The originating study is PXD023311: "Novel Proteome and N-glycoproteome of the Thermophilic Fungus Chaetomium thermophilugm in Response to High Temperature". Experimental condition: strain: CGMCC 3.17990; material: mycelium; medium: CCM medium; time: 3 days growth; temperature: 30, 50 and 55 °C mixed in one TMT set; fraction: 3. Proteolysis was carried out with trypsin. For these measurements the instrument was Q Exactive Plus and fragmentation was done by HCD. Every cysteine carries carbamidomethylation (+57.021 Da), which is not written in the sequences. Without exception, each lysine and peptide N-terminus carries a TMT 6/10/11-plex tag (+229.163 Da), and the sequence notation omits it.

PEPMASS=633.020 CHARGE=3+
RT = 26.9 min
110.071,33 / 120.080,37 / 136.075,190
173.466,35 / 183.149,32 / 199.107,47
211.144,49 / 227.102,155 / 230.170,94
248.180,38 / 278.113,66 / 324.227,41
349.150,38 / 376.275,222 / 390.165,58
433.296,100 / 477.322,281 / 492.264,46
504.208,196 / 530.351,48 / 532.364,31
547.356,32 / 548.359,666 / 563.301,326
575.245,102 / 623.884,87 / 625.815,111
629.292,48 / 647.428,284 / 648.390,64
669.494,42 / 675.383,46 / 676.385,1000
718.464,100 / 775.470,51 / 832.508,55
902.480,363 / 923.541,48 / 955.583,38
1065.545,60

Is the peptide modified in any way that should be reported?
No, there is none to report.

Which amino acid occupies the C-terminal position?
It is lysine (K).

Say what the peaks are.
120.080: immonium F, 136.075: immonium Y, 183.149: internal IP-28, 199.107: internal PE-28, 211.144: internal IP, 227.102: internal PE, 230.170: intact tag, 278.113: internal YN, 349.150: internal YNA, 376.275: y1, 390.165: internal PEY, 477.322: y2, 492.264: b2, 504.208: internal PEYN, 530.351: y3-18, 548.359: y3, 563.301: b3, 575.245: internal PEYNA, 647.428: y4, 648.390: a4, 676.385: b4, 718.464: y5, 832.508: y6, 902.480: b6, 1065.545: b7

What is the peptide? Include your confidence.
DFAIPEYNAVATK
Assignment confidence: 0.99

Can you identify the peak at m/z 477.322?
Identity of m/z 477.322: y2 - the last 2 residues (TK), charge 1+.

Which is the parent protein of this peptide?
Cell division control protein 73 C-terminal domain-containing protein (CTHT_0033180, G0S5J5, Chaetomium thermophilum), residues 79 to 91.